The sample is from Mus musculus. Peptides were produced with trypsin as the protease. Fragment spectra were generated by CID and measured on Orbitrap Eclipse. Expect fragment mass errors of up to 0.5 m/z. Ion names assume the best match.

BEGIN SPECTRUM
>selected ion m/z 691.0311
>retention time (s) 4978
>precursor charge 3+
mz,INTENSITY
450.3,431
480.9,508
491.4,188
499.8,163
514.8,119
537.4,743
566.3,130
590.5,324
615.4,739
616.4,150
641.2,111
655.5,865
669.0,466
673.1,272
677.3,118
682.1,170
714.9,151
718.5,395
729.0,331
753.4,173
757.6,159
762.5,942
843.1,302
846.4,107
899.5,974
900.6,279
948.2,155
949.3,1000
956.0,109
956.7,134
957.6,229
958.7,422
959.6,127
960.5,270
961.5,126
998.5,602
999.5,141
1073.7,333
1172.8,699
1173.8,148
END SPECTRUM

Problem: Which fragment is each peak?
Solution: 615.4 y(6), 762.5 y(7), 899.5 y(8), 450.3 y(8) 2+, 998.5 y(9), 499.8 y(9) 2+, 677.3 y(12) 2+, 491.4 b(1), 590.5 b(2), 718.5 b(3), 846.4 b(4), 960.5 b(5), 1073.7 b(6), 1172.8 b(7), 655.5 b(8) 2+, 729.0 b(9) 2+, 757.6 b(10) 2+, 843.1 b(12) 2+, 949.3 b(14) 2+, 616.4 y(6) iso1, 900.6 y(8) iso1, 961.5 b(5) iso1, 999.5 y(9) iso1, 1173.8 b(7) iso1

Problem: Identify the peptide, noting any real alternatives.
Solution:
#1 [TMTpro]-WVQQNIVHFGGNPDR, near certain, 99%

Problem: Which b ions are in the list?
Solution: b1, b2, b3, b4, b5, b6, b7, b8, b9, b10, b12 and b14.

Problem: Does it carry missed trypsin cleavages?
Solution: Count: 0.